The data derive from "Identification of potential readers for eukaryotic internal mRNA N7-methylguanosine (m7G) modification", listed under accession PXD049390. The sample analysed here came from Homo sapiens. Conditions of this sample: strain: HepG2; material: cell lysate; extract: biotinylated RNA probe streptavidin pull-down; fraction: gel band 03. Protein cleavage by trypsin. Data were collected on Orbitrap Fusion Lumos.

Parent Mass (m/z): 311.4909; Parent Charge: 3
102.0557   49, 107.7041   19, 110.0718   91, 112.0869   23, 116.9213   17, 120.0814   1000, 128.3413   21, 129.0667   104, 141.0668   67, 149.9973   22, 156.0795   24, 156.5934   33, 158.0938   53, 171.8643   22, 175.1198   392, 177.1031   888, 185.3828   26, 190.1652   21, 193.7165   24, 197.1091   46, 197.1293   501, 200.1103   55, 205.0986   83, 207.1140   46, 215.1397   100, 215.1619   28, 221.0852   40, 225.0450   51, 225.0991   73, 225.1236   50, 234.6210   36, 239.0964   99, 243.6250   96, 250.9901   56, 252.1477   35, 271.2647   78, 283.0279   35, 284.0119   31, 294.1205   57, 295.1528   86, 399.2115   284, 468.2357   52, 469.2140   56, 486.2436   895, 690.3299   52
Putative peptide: ELGFSSHR [firm]
Precursor mass error: -0.3 ppm
Bonds covered: 5 of 7
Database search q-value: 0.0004
Protein match: RNA cytidine acetyltransferase (NAT10, Q9H0A0)
Species: Homo sapiens
Stretches of unproven order: E1-L2, G3-F4
Peak identities: y1 +R at 175.1198, y2(2+) +H at 156.5934, y3 +S at 399.2115, y3(2+) at 200.1103, y4 +S at 486.2436, y4(2+) at 243.6250, y6 +GF at 690.3299, y1-17 at 158.0938, y2-17 at 295.1528, y4-18 at 468.2357, y4-17 at 469.2140, y4-18(2+) at 234.6210, b2-18 at 225.1236, a1 at 102.0557, a2 at 215.1397, GF-28 internal at 177.1031, GF internal at 205.0986, SH internal at 225.0991, immonium H at 110.0718, immonium R-17 at 112.0869, immonium F at 120.0814